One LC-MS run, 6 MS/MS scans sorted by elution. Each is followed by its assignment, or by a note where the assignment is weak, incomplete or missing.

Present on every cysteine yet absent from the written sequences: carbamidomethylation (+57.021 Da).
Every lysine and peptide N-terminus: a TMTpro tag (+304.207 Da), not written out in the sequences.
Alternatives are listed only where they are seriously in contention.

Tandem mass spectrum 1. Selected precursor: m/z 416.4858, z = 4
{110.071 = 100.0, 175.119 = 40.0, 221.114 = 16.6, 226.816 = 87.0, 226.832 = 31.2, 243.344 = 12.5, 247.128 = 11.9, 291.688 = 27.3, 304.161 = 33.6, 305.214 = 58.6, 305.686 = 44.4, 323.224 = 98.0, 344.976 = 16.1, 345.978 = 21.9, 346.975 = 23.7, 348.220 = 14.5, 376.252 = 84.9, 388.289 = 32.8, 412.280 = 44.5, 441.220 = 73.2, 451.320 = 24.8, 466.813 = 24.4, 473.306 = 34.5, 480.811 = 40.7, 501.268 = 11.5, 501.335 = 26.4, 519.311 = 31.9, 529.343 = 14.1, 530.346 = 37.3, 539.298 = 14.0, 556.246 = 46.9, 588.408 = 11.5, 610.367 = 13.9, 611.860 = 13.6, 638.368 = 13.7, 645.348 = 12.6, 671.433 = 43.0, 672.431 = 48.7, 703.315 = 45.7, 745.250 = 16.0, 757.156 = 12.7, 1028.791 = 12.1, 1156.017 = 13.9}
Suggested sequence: not identified

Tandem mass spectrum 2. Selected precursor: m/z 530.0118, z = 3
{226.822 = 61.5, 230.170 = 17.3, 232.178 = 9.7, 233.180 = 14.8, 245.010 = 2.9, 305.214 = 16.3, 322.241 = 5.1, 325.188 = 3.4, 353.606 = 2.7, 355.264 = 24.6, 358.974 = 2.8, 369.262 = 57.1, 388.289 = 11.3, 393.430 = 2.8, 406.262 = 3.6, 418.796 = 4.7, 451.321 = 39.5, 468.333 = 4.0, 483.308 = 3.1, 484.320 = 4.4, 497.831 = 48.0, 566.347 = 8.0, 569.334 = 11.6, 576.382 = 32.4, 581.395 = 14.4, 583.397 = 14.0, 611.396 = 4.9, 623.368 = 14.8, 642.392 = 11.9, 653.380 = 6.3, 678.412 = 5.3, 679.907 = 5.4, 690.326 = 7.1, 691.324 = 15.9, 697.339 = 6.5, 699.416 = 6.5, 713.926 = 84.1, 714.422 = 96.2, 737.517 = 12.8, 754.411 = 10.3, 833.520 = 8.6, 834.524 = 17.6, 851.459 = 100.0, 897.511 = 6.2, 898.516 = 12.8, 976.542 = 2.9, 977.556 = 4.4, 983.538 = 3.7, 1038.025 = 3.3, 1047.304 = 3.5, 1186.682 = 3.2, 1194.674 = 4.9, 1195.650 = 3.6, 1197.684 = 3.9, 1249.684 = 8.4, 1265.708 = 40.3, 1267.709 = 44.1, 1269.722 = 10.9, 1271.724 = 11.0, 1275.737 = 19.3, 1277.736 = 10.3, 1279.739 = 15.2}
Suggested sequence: not identified

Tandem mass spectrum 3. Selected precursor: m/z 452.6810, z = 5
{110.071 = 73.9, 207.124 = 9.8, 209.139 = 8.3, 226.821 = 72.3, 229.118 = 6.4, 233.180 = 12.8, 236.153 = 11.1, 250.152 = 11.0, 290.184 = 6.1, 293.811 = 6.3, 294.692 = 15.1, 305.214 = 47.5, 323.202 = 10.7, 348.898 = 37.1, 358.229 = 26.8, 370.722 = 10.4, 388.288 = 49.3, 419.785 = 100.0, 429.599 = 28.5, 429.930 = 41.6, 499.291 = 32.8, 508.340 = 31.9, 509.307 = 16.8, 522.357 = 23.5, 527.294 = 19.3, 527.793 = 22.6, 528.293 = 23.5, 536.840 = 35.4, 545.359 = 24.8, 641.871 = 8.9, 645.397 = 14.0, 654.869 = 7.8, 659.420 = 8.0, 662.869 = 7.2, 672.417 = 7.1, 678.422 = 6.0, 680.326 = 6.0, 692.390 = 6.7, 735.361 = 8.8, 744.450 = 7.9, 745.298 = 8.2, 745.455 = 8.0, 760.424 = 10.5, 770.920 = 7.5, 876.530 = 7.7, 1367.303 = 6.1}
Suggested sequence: GHIQSLDKLHAK - likely
Labelled peaks: 110.071 = imm H, 305.214 = cleaved tag, 499.291 = b(2)+, 528.293 = b(7)++, 522.357 = y(2)+, 250.152 = b(2)++, 370.722 = b(4)++, 659.420 = y(3)+, 744.450 = b(8)++

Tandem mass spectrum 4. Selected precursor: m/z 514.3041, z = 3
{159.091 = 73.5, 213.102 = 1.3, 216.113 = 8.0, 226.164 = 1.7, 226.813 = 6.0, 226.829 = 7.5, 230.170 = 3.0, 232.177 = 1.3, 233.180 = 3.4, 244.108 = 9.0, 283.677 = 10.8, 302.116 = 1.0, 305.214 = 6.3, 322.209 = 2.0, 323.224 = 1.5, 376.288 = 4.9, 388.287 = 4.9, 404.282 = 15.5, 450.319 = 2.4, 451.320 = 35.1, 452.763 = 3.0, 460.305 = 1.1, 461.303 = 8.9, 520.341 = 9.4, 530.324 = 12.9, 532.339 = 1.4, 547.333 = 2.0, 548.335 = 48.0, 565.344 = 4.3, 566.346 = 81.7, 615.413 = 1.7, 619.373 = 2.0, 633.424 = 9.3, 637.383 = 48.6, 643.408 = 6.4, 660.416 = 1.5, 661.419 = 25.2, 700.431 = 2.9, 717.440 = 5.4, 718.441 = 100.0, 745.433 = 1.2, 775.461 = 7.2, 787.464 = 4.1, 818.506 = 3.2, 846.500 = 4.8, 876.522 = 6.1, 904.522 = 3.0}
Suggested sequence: not identified

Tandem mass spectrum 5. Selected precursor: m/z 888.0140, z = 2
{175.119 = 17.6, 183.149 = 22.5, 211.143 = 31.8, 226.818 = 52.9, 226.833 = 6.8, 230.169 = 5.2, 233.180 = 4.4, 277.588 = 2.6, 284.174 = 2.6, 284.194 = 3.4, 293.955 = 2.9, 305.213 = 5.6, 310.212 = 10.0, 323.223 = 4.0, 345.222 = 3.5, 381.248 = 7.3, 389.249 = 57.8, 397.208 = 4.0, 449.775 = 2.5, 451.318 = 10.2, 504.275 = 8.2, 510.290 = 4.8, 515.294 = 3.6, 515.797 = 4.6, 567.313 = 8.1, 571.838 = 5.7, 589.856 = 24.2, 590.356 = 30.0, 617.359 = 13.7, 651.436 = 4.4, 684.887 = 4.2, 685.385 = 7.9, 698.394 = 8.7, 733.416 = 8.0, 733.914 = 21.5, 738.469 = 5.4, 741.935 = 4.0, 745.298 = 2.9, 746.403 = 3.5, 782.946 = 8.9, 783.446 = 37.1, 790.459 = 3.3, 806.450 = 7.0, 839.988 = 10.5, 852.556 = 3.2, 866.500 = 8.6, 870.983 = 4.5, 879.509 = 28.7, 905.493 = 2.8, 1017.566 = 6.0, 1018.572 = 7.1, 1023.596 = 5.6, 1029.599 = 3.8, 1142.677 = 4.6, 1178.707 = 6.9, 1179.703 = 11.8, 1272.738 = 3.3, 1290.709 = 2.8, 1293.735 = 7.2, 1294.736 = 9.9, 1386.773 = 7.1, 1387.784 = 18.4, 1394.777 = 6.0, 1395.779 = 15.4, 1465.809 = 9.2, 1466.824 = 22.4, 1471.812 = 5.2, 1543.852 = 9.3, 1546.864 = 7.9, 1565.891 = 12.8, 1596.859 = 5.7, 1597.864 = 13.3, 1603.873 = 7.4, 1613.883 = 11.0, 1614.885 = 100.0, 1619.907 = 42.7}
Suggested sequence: none found

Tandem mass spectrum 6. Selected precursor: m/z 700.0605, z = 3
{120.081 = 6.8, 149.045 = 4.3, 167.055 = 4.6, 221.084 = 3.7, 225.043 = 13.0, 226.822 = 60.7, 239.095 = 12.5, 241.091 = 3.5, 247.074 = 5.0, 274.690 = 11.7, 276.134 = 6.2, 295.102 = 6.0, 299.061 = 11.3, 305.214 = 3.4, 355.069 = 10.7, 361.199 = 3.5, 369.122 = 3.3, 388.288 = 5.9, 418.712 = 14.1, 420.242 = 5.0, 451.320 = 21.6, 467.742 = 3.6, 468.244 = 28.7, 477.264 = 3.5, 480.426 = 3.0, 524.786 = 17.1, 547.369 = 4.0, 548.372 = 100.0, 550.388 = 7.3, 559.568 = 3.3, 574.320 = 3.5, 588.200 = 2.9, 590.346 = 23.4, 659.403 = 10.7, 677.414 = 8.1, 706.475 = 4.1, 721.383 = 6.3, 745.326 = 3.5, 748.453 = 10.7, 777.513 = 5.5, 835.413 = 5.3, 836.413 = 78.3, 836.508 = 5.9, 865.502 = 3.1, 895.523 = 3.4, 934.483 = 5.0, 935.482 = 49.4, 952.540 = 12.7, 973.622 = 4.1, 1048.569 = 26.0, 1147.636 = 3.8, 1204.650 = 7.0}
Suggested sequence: no peptide assigned

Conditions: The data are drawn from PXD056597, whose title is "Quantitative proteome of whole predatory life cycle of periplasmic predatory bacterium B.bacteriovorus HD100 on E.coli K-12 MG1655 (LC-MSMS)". Species sampled: Bdellovibrio bacteriovorus HD100. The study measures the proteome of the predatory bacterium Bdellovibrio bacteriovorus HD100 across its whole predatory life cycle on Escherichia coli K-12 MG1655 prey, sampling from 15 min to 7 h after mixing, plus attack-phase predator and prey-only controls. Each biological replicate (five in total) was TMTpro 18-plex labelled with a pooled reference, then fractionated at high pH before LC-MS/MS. Proteolytic enzyme: trypsin. Mass spectrometer: Orbitrap Fusion Lumos.